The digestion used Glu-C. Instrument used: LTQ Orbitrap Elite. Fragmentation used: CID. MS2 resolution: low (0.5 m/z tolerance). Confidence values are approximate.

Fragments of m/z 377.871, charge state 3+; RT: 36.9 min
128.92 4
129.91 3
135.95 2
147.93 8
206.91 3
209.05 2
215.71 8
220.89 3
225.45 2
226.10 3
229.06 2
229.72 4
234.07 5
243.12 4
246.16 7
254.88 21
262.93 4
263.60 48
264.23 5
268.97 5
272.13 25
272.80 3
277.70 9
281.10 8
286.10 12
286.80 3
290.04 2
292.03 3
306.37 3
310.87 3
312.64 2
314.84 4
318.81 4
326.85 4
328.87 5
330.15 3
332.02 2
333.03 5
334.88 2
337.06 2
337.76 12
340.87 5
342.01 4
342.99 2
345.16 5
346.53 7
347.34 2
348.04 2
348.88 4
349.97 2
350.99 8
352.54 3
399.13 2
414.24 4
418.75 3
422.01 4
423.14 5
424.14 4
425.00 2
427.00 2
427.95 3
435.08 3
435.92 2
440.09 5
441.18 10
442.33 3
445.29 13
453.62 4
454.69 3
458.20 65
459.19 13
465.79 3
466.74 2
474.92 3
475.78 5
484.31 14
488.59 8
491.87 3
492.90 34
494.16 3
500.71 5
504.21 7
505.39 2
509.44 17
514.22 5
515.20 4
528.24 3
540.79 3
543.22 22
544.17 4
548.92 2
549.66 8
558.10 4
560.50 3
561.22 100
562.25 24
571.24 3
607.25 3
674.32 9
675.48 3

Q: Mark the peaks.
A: {"y5": 561.22, "b4": 458.20, "b9++": 492.90, "y5-H2O++": 272.13, "y5 isotope": 562.25, "y9++": 509.44, "y8++": 445.29, "b4 isotope": 459.19, "y6++": 337.76, "b5++": 286.10, "b4-NH3": 441.18, "y6": 674.32, "y5++": 281.10, "y4": 504.21, "b2": 243.12, "b4-NH3 isotope": 442.33, "b3": 330.15, "y6 isotope": 675.48, "b5": 571.24, "y4 isotope": 505.39}

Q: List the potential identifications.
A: NKSQIGKIDE, confident

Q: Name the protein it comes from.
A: H/ACA ribonucleoprotein complex subunit gar1 (gar1, Q06975), residues 64 to 73.